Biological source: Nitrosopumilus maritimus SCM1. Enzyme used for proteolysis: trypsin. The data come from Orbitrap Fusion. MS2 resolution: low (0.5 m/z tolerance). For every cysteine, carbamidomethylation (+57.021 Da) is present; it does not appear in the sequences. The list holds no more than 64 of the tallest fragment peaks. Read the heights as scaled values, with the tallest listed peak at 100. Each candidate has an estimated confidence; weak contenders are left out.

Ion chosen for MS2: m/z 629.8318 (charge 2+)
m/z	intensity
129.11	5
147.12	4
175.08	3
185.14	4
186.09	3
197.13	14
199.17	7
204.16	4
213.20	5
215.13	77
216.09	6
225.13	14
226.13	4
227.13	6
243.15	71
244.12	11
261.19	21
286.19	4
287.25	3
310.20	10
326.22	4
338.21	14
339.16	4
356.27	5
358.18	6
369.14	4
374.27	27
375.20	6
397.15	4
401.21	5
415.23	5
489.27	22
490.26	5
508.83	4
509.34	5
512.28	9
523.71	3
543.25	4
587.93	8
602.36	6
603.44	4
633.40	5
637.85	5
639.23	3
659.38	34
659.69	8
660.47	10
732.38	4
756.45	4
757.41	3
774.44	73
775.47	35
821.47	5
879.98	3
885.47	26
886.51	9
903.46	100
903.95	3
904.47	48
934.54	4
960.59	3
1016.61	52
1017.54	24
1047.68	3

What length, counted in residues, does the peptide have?
A total of 12 residues.

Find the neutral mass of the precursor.
1257.649 Da, calculated as (m/z − 1.00728) × 2.

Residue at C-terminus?
K (lysine).

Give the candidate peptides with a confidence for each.
* ELIEDGIDLGGK, probability 99%

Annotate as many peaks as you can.
m/z 147.12: y1+
m/z 204.16: y2+
m/z 261.19: y3+
m/z 374.27: y4+
m/z 489.27: y5+
m/z 602.36: y6+
m/z 659.38: y7+
m/z 774.44: y8+
m/z 903.46: y9+
m/z 1016.61: y10+
m/z 508.83: y10++
m/z 243.15: b2+
m/z 885.47: b8+
m/z 129.11: y1-H2O+
m/z 756.45: y8-H2O+
m/z 225.13: b2-H2O+
m/z 338.21: b3-H2O+
m/z 639.23: b6-H2O+
m/z 215.13: a2+
m/z 375.20: y4+ isotope
m/z 490.26: y5+ isotope
m/z 775.47: y8+ isotope
m/z 886.51: b8+ isotope
m/z 1017.54: y10+ isotope

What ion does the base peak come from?
m/z 903.46 corresponds to y9+, i.e. the last 9 residues (EDGIDLGGK), charge 1+.

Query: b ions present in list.
b2 and b8.

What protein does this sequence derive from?
Regulatory protein ArsR (Nmar_1628, A9A646), residues 298 to 309.

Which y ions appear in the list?
y1, y2, y3, y4, y5, y6, y7, y8, y9 and y10.